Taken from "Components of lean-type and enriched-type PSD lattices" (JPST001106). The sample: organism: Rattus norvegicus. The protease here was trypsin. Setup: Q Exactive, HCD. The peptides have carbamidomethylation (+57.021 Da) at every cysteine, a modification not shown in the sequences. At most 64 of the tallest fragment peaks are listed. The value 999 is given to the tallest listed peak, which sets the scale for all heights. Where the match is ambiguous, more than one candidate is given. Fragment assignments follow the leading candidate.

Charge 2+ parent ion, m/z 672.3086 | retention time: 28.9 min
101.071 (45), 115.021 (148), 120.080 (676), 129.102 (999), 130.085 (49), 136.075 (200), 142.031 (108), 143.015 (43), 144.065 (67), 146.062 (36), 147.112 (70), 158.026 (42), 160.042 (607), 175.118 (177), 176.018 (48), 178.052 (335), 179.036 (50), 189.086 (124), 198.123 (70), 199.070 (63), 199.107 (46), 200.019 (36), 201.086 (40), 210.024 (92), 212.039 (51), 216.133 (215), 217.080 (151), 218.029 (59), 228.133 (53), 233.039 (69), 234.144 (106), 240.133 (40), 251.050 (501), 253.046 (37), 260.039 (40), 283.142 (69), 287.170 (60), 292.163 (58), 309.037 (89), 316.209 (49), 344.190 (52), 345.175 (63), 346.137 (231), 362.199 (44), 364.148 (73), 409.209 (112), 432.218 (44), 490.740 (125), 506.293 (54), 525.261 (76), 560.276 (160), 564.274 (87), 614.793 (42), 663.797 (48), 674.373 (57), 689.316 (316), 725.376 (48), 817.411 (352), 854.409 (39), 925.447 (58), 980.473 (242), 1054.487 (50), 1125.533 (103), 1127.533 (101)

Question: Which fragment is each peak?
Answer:
Imm-Q 101.071
Imm-F 120.080
Imm-Y 136.075
y1 175.118
a2 189.086
b2-18 199.070
b2 217.080
b3-18 346.137
b3 364.148
y6^2+ 409.209
y3 432.218
y7^2+ 490.740
y4 560.276
y8^2+ 564.274
y9^2+ 614.793
p-17^2+ 663.797
y5 689.316
y6 817.411
y7 980.473
y8 1127.533

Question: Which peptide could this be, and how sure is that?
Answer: DTFYKEQQER, very strong, 99%
Looks chimeric with: SKAEAESLYQSK (2+), giving y1 147.112, b2 216.133, y2 234.144, b3 287.170, y3 362.199, y4 525.261, y6 725.376, y10 1125.533